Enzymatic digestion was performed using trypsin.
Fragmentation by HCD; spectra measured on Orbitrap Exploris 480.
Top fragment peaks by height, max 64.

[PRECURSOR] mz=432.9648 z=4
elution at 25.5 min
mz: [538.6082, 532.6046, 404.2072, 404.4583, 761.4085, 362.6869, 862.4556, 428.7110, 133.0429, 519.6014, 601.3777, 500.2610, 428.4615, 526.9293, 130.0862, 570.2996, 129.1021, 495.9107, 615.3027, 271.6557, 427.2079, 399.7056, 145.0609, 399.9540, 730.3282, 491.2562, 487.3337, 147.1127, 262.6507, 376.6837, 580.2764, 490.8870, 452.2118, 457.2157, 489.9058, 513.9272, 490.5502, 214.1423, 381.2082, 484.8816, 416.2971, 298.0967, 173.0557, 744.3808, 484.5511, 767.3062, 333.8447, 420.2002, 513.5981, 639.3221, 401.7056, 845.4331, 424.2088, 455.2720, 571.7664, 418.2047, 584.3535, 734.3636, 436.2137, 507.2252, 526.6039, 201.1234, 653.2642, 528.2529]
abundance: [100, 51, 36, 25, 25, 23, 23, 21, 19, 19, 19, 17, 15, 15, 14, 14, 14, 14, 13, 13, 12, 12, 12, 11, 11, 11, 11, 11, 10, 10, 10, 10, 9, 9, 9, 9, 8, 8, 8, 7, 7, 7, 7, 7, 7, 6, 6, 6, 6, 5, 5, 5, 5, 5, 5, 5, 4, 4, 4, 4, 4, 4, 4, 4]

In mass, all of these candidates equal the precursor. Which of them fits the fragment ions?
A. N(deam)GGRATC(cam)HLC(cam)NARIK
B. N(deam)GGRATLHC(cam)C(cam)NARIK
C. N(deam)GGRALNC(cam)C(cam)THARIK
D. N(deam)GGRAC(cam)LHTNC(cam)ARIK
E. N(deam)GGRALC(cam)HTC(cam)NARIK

E, N(deam)GGRALC(cam)HTC(cam)NARIK.

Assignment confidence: 95%
Matched peaks:
147.1127  y1 +K
416.2971  y3 +RI
487.3337  y4 +A
601.3777  y5 +N
761.4085  y6 +C(cam)
381.2082  y6^2
862.4556  y7 +T
500.2610  y8^2 +H
333.8447  y8^3
580.2764  y9^2 +C(cam)
519.6014  y13^3
538.6082  y14^3 +G
404.2072  y14^4
173.0557  b2 +N(deam)G
457.2157  b5 +GRA
570.2996  b6 +L
730.3282  b7 +C(cam)
490.5502  b13^3
528.2529  b14^3 +I
129.1021  y1-H2O
130.0862  y1-NH3
584.3535  y5-NH3
744.3808  y6-NH3
845.4331  y7-NH3
491.2562  y8-H2O^2
571.7664  y9-NH3^2
145.0609  a2
428.4615  p-H2O^4
428.7110  p-NH3^4
298.0967  internal-C(cam)H
455.2720  internal-NARI
133.0429  C(cam) immonium
404.4583  y14^4 13C
490.8870  b13^3 13C